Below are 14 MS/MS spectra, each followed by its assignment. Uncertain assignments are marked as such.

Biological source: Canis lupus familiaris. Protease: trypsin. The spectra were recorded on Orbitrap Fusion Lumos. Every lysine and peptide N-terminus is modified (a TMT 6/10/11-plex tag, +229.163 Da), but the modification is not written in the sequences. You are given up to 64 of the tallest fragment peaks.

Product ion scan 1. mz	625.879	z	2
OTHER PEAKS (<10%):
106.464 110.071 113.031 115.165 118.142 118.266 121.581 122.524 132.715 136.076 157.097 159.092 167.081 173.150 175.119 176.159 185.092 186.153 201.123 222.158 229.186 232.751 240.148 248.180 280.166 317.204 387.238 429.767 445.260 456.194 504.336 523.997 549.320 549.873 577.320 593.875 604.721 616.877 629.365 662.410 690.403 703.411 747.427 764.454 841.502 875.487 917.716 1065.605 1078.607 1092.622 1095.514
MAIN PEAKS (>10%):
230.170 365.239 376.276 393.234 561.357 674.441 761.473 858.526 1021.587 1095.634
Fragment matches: 136.076 = immonium Y; 157.097 = int PS-CO; 167.081 = int PS-H2O; 185.092 = int PS; 201.123 = int SL; 230.170 = whole tag; 365.239 = a1; 376.276 = y1; 393.234 = b1; 429.767 = y6++; 504.336 = y2; 549.320 = a3; 561.357 = y3; 577.320 = b3; 616.877 = p-H2O++; 662.410 = a4; 674.441 = y4; 690.403 = b4; 747.427 = b5; 761.473 = y5; 841.502 = y6-NH3; 858.526 = y6; 875.487 = b6
Peptide matches:
* YPSLGQK | confident
PTMs: only the fixed ones
Matched intensity: 75%
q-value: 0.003
Organism: Canis lupus
Order not shown by the fragments: none

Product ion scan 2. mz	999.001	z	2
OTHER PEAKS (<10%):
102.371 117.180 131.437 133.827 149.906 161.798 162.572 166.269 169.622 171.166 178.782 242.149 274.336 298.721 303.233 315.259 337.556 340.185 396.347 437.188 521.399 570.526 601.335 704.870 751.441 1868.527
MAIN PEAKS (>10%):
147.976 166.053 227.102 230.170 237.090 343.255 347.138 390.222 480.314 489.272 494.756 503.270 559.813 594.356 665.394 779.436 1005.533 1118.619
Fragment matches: 166.053 = y1; 230.170 = whole tag; 237.090 = y2; 315.259 = a1; 340.185 = int PEL; 343.255 = b1; 347.138 = y3-H2O; 437.188 = int HNAN; 480.314 = b2; 559.813 = b8++; 594.356 = b3; 601.335 = b9-H2O++; 665.394 = b4; 751.441 = a5; 779.436 = b5; 1005.533 = b7; 1118.619 = b8
Peptide matches:
* IHNANPELTDGQIQAM[Oxidation] | confident
PTMs: oxidation on M16
Matched intensity: 46%
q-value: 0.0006
Organism: Canis lupus
Order not shown by the fragments: P6-E7, T9-Q14

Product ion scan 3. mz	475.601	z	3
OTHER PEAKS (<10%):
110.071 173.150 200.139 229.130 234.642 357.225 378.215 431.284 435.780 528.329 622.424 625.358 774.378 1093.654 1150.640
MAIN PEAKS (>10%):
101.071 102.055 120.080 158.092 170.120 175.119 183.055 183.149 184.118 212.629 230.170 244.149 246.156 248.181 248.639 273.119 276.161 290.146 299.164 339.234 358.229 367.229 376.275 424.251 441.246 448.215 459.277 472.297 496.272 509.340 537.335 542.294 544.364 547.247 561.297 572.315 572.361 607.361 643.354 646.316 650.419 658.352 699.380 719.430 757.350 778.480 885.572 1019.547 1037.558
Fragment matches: 101.071 = immonium Q; 102.055 = immonium E; 110.071 = immonium H; 158.092 = y1-NH3; 175.119 = y1; 184.118 = b1++; 212.629 = b2++; 230.170 = whole tag; 273.119 = y2-NH3; 290.146 = y2; 339.234 = a1; 367.229 = b1; 424.251 = b2; 509.340 = a3; 537.335 = b3; 547.247 = y5; 622.424 = a4; 646.316 = y6; 650.419 = b4; 757.350 = y7-NH3; 774.378 = y7; 778.480 = b5
Peptide matches:
* HGILQVAGEDR with an M+1 precursor | confident
PTMs: only the fixed ones
Matched intensity: 47%
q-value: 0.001
Order not shown by the fragments: A7-E9

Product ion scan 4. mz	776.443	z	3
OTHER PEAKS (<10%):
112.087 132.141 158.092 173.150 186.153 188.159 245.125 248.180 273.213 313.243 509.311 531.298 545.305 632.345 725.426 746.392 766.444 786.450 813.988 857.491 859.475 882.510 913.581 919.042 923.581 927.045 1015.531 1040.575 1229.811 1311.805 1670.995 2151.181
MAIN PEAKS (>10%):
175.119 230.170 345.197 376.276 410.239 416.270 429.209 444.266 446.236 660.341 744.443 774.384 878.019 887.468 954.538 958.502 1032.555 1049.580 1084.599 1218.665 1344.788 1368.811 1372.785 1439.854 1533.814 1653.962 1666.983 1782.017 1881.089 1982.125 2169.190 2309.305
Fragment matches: 112.087 = immonium R-NH3; 158.092 = y1-NH3; 175.119 = y1; 230.170 = whole tag; 245.125 = y2-NH3; 345.197 = b1; 410.239 = int PALQ; 416.270 = a2; 429.209 = y4-NH3; 444.266 = b2; 446.236 = y4; 509.311 = int PALQV; 531.298 = b3; 545.305 = y5; 632.345 = a4; 660.341 = b4; 746.392 = a5; 774.384 = b5; 786.450 = y7; 857.491 = y8; 859.475 = a6; 882.510 = b13-H2O++; 887.468 = b6; 954.538 = y9; 958.502 = b7; 1015.531 = b8; 1311.805 = y10; 1344.788 = a9; 1368.811 = y11; 1372.785 = b9; 1439.854 = y12; 1653.962 = b12; 1666.983 = y14; 1782.017 = b13; 1881.089 = b14; 1982.125 = y17
Peptide matches:
* DVSENLAGKPALQVPSSR with an M+1 precursor | confident
PTMs: only the fixed ones
Matched intensity: 71%
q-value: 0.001
Order not shown by the fragments: P15-S17

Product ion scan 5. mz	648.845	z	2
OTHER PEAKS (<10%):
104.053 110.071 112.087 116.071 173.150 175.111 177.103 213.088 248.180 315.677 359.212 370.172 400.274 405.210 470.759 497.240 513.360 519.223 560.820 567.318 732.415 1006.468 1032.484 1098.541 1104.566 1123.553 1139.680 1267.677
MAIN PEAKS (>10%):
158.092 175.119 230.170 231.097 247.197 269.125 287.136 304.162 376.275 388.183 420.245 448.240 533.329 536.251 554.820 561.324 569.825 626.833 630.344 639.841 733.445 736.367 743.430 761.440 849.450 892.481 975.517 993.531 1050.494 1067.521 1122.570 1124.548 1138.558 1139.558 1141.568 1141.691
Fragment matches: 104.053 = immonium M; 112.087 = immonium R-NH3; 158.092 = y1-NH3; 175.119 = y1; 213.088 = int TE-H2O; 230.170 = whole tag; 231.097 = int TE; 287.136 = y2-NH3; 304.162 = y2; 388.183 = y3-NH3; 405.210 = y3; 420.245 = a1; 448.240 = b1; 519.223 = y4-NH3; 533.329 = a2; 536.251 = y4; 561.324 = b2; 630.344 = b3-H2O; 639.841 = p-H2O++; 733.445 = a4; 736.367 = y6; 743.430 = b4-H2O; 761.440 = b4; 849.450 = y7; 892.481 = b5; 975.517 = b6-H2O; 993.531 = b6; 1104.566 = b7-H2O; 1122.570 = b7
Peptide matches:
* W[Dioxidation]ISIMTER | fairly confident
PTMs: dioxidation on W1
Matched intensity: 56%
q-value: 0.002
Order not shown by the fragments: S3-I4

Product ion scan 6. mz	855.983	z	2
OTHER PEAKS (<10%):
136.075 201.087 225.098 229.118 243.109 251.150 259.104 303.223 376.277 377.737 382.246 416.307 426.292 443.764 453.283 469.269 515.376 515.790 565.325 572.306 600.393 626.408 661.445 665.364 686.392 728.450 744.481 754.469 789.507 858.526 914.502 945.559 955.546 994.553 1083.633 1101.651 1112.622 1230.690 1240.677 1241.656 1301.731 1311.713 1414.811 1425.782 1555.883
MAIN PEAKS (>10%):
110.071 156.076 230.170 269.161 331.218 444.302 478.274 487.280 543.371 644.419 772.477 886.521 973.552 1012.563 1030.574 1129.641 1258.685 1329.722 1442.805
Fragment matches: 110.071 = immonium H; 156.076 = y1; 201.087 = int EA; 229.118 = int VE; 230.170 = whole tag; 243.109 = int QN; 251.150 = y2-H2O; 259.104 = int NSG; 269.161 = y2; 303.223 = a1; 331.218 = b1; 382.246 = y3; 416.307 = a2; 426.292 = b2-H2O; 444.302 = b2; 453.283 = y4; 515.376 = a3; 543.371 = b3; 626.408 = b4-H2O; 644.419 = b4; 744.481 = a5; 754.469 = b5-H2O; 772.477 = b5; 858.526 = a6; 886.521 = b6; 945.559 = a7; 955.546 = b7-H2O; 973.552 = b7; 1012.563 = b8-H2O; 1030.574 = b8; 1101.651 = a9; 1112.622 = b9-NH3; 1129.641 = b9; 1230.690 = a10; 1240.677 = b10-H2O; 1241.656 = b10-NH3; 1258.685 = b10; 1301.731 = a11; 1311.713 = b11-H2O; 1329.722 = b11; 1414.811 = a12; 1425.782 = b12-NH3; 1442.805 = b12; 1555.883 = b13
Peptide matches:
* TLVTQNSGVEALIH | confident
PTMs: only the fixed ones
Matched intensity: 87%
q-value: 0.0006
Order not shown by the fragments: none

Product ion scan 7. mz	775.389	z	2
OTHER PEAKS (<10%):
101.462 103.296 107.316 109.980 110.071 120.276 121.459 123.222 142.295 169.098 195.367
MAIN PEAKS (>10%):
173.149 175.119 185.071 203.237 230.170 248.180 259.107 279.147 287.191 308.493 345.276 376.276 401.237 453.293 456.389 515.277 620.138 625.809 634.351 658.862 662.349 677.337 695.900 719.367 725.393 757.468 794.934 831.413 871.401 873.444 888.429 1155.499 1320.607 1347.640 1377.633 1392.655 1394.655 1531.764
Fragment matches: 175.119 = y1; 230.170 = whole tag; 287.191 = b1; 401.237 = b3; 515.277 = b4; 634.351 = a5; 662.349 = b5; 677.337 = y6; 719.367 = b6; 831.413 = y8; 871.401 = y9-NH3; 873.444 = b8; 888.429 = y9
Peptide matches:
* GGGNFGPGPGSNFR | confident
PTMs: only the fixed ones
Matched intensity: 38%
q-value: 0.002
Organism: Canis lupus
Order not shown by the fragments: P7-G8, P9-F13

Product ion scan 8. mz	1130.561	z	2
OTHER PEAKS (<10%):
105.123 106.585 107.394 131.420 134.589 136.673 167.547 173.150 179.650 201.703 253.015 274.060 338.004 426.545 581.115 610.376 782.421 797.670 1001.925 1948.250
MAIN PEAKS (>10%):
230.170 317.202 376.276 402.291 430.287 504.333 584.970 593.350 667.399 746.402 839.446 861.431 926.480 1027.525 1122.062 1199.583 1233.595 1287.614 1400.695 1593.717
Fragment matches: 230.170 = whole tag; 317.202 = b1; 376.276 = y1; 402.291 = a2; 430.287 = b2; 504.333 = y2; 593.350 = b3; 667.399 = y3; 746.402 = b4; 782.421 = y4; 839.446 = y5; 861.431 = b5; 926.480 = y6; 1027.525 = y7; 1199.583 = y9; 1233.595 = b9; 1593.717 = b13
Peptide matches:
* SLYH[Oxidation]DISGDTSGDYQK | fairly confident
PTMs: oxidation on H4
Matched intensity: 71%
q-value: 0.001
Order not shown by the fragments: I6-S7, G8-D9

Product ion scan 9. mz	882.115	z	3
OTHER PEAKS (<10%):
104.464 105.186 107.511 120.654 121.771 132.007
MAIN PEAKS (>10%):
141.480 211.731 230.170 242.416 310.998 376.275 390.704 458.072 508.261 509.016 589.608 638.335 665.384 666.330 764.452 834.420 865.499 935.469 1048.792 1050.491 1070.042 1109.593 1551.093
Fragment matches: 230.170 = whole tag; 376.275 = y1; 508.261 = b2; 638.335 = a4; 665.384 = y3; 666.330 = b4; 764.452 = y4; 834.420 = b6; 865.499 = y5; 935.469 = b7; 1050.491 = b8
Peptide matches:
* YDSAPATDGSGTALGWTVAW[Dioxidation]K | tentative

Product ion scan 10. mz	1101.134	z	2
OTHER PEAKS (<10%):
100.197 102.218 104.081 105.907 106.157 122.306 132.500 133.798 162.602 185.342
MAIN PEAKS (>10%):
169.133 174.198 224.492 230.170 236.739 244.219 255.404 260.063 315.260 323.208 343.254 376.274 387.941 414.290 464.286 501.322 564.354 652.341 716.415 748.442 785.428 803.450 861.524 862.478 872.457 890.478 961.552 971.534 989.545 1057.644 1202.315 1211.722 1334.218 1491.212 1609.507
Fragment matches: 230.170 = whole tag; 315.260 = a1; 343.254 = b1; 376.274 = y1; 414.290 = b2; 464.286 = int PGPVL; 501.322 = b3; 564.354 = y3; 716.415 = b5; 748.442 = y5; 785.428 = b6-H2O; 803.450 = b6; 861.524 = y6; 862.478 = a7; 890.478 = b7; 961.552 = a8; 971.534 = b8-H2O; 989.545 = b8; 1057.644 = y8; 1211.722 = y10
Peptide matches:
* LASTNSSVPGPVLPSSTK with an M+1 precursor | confident
PTMs: only the fixed ones
Matched intensity: 69%
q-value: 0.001
Organism: Canis lupus
Order not shown by the fragments: T4-N5, P9-G10, P11-V12, P14-S15, S16-T17

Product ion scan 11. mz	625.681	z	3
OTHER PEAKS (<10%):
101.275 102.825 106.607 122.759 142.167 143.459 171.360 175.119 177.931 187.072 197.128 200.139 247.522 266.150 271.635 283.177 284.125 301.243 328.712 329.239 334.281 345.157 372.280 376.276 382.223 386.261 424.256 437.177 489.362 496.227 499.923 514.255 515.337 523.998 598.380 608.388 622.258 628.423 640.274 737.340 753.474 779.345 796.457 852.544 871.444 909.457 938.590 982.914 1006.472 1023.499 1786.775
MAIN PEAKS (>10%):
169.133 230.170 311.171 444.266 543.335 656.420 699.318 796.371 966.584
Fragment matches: 169.133 = int PV-CO; 175.119 = y1; 187.072 = int GE; 197.128 = int PV; 230.170 = whole tag; 284.125 = int PGE; 301.243 = a1; 311.171 = int PVN; 329.239 = b1; 424.256 = int IPVN; 437.177 = int PGEH[Oxidation]; 444.266 = b2; 496.227 = y4-NH3; 515.337 = a3; 543.335 = b3; 622.258 = int PGEH[Oxidation]GQ; 628.423 = a4; 656.420 = b4; 699.318 = y6; 753.474 = b5; 779.345 = y7-NH3; 796.371 = y7; 852.544 = b6; 909.457 = y8; 938.590 = a7; 966.584 = b7; 1006.472 = y9-NH3; 1023.499 = y9
Peptide matches:
* VDVIPVNLPGEH[Oxidation]GQR | leaning

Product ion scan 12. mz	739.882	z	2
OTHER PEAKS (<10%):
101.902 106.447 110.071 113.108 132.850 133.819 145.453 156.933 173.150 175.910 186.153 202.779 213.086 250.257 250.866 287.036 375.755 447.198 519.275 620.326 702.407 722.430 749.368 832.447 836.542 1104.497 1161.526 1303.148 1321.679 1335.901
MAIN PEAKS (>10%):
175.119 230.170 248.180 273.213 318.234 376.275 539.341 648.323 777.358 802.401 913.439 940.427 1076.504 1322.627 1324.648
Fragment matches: 230.170 = whole tag; 273.213 = a1; 376.275 = y1; 519.275 = b2; 539.341 = y2; 620.326 = a3; 648.323 = b3; 702.407 = y3; 749.368 = a4; 777.358 = b4; 940.427 = b5; 1161.526 = y6-NH3
Peptide matches:
* AW[Dioxidation]EEYYK | fairly confident
PTMs: dioxidation on W2
Matched intensity: 46%
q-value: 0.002
Order not shown by the fragments: A1-W2

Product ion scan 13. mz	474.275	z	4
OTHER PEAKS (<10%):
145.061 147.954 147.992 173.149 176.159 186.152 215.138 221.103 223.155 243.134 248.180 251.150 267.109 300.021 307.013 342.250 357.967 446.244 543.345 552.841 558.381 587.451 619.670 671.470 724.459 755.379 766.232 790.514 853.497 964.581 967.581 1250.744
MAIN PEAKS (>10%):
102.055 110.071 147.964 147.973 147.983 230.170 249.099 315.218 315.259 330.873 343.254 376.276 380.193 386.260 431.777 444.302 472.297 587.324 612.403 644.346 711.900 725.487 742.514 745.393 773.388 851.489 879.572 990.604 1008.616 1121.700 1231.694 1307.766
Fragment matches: 102.055 = immonium E; 110.071 = immonium H; 215.138 = int EL-CO; 223.155 = int HI-CO; 230.170 = whole tag; 243.134 = int EL; 249.099 = int EH-H2O; 251.150 = int HI; 267.109 = int EH; 315.218 = y3++; 315.259 = a1; 343.254 = b1; 376.276 = y1; 380.193 = int LEH; 431.777 = y5-NH3++; 444.302 = a2; 472.297 = b2; 552.841 = y7-NH3++; 587.324 = b3; 612.403 = y3-NH3; 644.346 = b4; 711.900 = y10++; 725.487 = y4-NH3; 742.514 = y4; 745.393 = a5; 755.379 = b5-H2O; 773.388 = b5; 879.572 = y5; 990.604 = y6-H2O; 1008.616 = y6; 1121.700 = y7; 1250.744 = y8; 1307.766 = y9
Peptide matches:
* LEN[Deamidated]GELEHIRPK | confident
PTMs: deamidation on N3
Matched intensity: 80%
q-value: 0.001
Order not shown by the fragments: R10-P11

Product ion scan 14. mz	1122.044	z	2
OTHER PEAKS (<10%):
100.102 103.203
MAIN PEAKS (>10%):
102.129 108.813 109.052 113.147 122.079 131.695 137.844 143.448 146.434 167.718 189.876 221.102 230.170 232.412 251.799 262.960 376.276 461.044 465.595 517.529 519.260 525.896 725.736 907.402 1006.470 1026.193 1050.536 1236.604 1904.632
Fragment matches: 230.170 = whole tag; 376.276 = y1; 519.260 = b3; 907.402 = b6; 1006.470 = b7; 1050.536 = y9; 1236.604 = y10
Peptide matches:
* SSDSWDVWGSGSASNNK with an M+1 precursor | fairly confident
PTMs: only the fixed ones
Matched intensity: 48%
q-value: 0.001
Organism: Canis lupus
Order not shown by the fragments: S1-D3, S4-D6, G9-N16